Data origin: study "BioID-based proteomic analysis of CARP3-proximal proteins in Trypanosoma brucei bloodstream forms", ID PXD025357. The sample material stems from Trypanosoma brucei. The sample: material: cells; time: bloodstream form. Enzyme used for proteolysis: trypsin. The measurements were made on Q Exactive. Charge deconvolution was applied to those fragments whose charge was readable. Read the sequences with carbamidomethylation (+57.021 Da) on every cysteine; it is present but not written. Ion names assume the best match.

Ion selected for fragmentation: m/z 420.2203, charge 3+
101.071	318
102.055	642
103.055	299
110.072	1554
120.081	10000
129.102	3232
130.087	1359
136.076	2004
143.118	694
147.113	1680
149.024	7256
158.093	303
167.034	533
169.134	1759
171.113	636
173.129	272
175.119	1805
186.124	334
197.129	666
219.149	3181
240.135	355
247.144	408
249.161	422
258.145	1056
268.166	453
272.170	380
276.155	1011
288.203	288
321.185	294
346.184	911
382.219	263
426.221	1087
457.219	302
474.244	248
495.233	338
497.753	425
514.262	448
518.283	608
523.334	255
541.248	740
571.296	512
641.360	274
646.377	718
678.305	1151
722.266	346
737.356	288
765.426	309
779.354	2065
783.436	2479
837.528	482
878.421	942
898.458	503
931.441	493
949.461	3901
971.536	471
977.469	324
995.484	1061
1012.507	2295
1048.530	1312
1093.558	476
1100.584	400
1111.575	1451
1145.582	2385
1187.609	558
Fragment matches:
102.06: imm. E
110.07: imm. H
120.08: imm. F
129.10: y1-H2O
130.09: y1-NH3
147.11: y1
219.15: a2
247.14: b2
258.15: y2-H2O
276.16: y2
495.23: int. NDHK
497.75: y8-H2O^2+
518.28: y4
646.38: y5
765.43: y6-H2O
783.44: y6
898.46: y7
995.48: y8-NH3
1012.51: y8
1093.56: y9-H2O
1111.58: y9
Suggested sequence: FVNDHKLEEK
Confidence in the match: very strong, 99%
Mods: none
Chemical formula: C56H87N15O18
Monoisotopic mass: 1257.6354 Da
Precursor error: +3.0 ppm
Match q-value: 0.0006
Order not shown by the fragments: L7-E8